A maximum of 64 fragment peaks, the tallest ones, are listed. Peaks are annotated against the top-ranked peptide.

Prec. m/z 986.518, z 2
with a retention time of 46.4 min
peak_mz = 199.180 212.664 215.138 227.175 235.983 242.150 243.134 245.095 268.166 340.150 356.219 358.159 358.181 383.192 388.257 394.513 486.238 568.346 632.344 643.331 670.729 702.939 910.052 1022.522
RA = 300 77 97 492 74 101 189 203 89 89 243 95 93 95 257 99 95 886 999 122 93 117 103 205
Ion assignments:
y3 +LQK 388.26
y5 +PM[+15.9949] 632.34
b2 +IL 227.18
b3 +E 356.22
y5-CH4SO 568.35
a2 199.18
int. LE-CO 215.14
int. LQ 242.15
int. LE 243.13
int. PM[+15.9949] 245.10
int. ELD-H2O 340.15
int. ELD 358.16
int. PM[+15.9949]L 358.18
int. PM[+15.9949]LQ 486.24
Candidate sequences:
1. ILELDTALQDEVPM[+15.9949]LQK | 90%
Modifications: oxidation on M14; Monoisotopic mass: 1971.0234 Da; Bond coverage: 4 of 16; Source protein: histidine kinase (CT0531, Q8KF01); Location: 395-411; Protein's organism: Chlorobaculum tepidum; Stretches of unproven order: L4-V12, P13-M14, L15-K17

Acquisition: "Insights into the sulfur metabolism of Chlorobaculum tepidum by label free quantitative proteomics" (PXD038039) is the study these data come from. Sampled organism(s): Chlorobaculum tepidum TLS. The peptides result from digestion with trypsin. Ion dissociation was performed by HCD.